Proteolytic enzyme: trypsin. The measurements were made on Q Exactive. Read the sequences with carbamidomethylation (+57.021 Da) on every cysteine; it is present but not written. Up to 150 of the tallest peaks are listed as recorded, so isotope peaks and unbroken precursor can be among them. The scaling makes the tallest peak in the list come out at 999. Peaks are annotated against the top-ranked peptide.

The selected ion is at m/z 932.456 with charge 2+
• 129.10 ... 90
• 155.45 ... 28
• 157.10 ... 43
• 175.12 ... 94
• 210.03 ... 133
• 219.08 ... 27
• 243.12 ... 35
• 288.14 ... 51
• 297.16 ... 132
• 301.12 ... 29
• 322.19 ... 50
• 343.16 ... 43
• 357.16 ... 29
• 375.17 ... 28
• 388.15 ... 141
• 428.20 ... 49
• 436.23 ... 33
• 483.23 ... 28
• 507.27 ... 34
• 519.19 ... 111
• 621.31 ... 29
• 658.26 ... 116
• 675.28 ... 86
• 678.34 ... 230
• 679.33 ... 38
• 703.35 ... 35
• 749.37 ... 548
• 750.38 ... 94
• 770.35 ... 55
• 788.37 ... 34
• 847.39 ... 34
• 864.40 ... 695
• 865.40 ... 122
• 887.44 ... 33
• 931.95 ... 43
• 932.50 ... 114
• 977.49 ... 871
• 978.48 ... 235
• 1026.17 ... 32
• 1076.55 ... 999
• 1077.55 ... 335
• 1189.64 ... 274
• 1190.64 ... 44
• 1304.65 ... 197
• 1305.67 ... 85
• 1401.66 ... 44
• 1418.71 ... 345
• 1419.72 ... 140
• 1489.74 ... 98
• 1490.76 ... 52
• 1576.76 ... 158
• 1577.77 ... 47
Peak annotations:
mz,ion
129.10,a2
157.10,b2
175.12,y1
219.08,internal-MS
288.14,b3
301.12,internal-AND
322.19,y2
343.16,internal-NDI
357.16,b4-18
375.17,b4
388.15,internal-SAND
428.20,b5-18
436.23,y3
507.27,y4
621.31,y5
658.26,b7-17
675.28,b7
678.34,y6
749.37,y7
750.38,y7 13C
770.35,b8-18
788.37,b8
847.39,y8-17
864.40,y8
865.40,y8 13C
887.44,b9
977.49,y9
978.48,y9 13C
1076.55,y10
1077.55,y10 13C
1189.64,y11
1190.64,y11 13C
1304.65,y12
1401.66,y13-17
1418.71,y13
1419.72,y13 13C
1489.74,y14
1490.76,y14 13C
1576.76,y15
1577.77,y15 13C
Top hit: GVMSANDIVIDAGNANFR
Conf.: 99%
Modifications: none | Elemental formula: C78H126N24O27S | Bond coverage: 16 of 17 | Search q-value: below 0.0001 | Neutral mass: 1862.897 Da